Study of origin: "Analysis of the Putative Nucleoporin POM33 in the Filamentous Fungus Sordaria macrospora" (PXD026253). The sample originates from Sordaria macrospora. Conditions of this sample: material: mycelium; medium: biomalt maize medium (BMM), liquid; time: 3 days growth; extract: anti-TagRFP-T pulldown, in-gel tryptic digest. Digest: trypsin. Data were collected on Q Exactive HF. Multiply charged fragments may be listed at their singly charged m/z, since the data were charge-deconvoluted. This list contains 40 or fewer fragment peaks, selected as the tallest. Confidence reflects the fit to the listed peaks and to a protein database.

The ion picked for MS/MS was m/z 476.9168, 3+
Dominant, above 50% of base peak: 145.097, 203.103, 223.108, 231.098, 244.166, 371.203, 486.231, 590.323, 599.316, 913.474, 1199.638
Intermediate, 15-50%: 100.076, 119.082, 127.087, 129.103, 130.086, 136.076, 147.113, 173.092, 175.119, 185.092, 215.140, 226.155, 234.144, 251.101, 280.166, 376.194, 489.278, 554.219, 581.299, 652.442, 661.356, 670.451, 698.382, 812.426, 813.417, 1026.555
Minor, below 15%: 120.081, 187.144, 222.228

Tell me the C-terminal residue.
K (lysine).

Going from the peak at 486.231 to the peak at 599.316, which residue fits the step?
They sit 113.085 apart, and that matches leucine or isoleucine (L/I) (residue mass 113.084).

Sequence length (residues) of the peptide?
13 amino acid residues.

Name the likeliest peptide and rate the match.
1. ATTELTNVLDHSK	0.99

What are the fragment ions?
129.103 → y1-H2O+
130.086 → y1-NH3+
145.097 → a2+
147.113 → y1+
173.092 → b2+
234.144 → y2+
371.203 → y3+
486.231 → y4+
581.299 → y5-H2O+
599.316 → y5+
698.382 → y6+
812.426 → y7+
913.474 → y8+
1026.555 → y9+

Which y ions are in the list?
y1, y2, y3, y4, y5, y6, y7, y8 and y9.

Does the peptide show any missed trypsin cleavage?
Zero.

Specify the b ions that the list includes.
b2.

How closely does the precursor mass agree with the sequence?
The theoretical m/z is 476.9158, which gives an error of +2.1 ppm.